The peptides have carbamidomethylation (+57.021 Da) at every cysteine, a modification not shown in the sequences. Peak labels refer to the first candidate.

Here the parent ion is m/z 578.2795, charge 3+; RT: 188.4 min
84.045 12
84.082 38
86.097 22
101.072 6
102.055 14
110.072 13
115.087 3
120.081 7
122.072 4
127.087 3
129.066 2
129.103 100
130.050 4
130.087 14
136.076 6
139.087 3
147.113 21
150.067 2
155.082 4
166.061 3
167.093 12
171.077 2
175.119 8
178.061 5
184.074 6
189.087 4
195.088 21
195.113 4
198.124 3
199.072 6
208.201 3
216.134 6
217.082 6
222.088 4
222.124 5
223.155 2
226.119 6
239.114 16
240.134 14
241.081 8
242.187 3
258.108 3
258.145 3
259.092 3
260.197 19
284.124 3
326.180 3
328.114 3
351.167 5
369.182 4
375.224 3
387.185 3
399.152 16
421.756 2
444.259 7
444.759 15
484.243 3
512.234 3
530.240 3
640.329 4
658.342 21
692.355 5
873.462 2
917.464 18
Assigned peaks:
- 84.045: immonium E-H2O
- 84.082: immonium K-NH3
- 86.097: immonium L/I
- 101.072: immonium Q
- 102.055: a1
- 129.103: y1-H2O
- 130.087: y1-NH3
- 147.113: y1
- 240.134: b2-H2O
- 242.187: y2-H2O
- 258.145: b2
- 260.197: y2
- 284.124: internal PGE
- 369.182: b3-H2O
- 375.224: y3
- 387.185: b3
- 399.152: internal PGED
- 512.234: internal PGEDL
- 640.329: y6-H2O
- 658.342: y6
- 873.462: y8
Sequences that fit:
* EKESEEQSKPGEDLK	0.99
Chemical formula: C71H117N19O31 | From protein: Microtubule-associated protein (MAP2, A0ABI7YUH5) | Taxon: Felis catus | Precursor neutral mass: 1731.817 Da | Order not shown by the fragments: E1-K2, S4-Q7, S8-K9, P10-E12

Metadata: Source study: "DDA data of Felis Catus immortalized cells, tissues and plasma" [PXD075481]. The sample was sourced from Felis catus. Resource study building a PeptideAtlas of the domestic cat proteome from immortalized feline cell lines, several tissues and serum using DDA proteomics. Tissues come from a single healthy cat, acquired as technical replicate runs; the aim is identification coverage, not comparison between groups. The sample: material: brain tissue; health: healthy. The sample was digested using trypsin. Precursors were fragmented using HCD; instrument: Q Exactive HF.